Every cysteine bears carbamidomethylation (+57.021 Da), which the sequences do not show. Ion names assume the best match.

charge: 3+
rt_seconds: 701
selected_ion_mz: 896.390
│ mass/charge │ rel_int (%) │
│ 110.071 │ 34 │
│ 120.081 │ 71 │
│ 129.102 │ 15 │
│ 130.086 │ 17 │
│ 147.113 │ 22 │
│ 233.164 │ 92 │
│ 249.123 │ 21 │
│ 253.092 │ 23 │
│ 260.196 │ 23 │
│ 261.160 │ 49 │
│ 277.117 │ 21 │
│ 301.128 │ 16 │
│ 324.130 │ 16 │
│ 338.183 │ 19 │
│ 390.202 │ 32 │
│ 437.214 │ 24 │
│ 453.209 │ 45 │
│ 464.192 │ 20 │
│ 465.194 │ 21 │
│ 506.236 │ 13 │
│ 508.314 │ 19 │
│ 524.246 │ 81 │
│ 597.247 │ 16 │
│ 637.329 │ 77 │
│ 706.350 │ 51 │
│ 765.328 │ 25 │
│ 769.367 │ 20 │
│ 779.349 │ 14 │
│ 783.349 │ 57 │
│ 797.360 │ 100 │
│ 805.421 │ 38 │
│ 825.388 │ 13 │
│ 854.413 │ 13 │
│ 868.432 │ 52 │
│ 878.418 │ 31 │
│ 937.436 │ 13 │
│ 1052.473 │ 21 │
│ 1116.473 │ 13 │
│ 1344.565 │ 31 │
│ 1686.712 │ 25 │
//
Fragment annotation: {"a2": 233.164, "imm F": 120.081, "b2": 261.160, "imm H": 110.071, "b3": 390.202, "b11": 1344.565, "b14": 1686.712, "y2": 260.196, "y1": 147.113, "y9-CH4SO": 1052.473, "y4": 508.314, "y1-NH3": 130.086, "y1-H2O": 129.102, "y7": 854.413, "y9": 1116.473}
Peptide matches:
* LFEFMHETHDGVQDM(ox)ACDTFIK (prob. 0.90)
PTMs: oxidation on M15 | Chemical formula: C117H171N29O38S3 | Calculated mass: 2686.1502 Da | Matched intensity: 37% | Bond coverage: 9 of 21 | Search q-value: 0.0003 | Order not shown by the fragments: L1-F2, F4-G11, V12-Q13, A16-D18, T19-F20

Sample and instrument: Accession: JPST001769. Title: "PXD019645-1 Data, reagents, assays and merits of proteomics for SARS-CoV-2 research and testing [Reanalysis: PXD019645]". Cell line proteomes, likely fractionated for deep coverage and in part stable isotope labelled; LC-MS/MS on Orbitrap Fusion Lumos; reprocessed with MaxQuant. The protease here was trypsin. Data were collected on Orbitrap Fusion Lumos.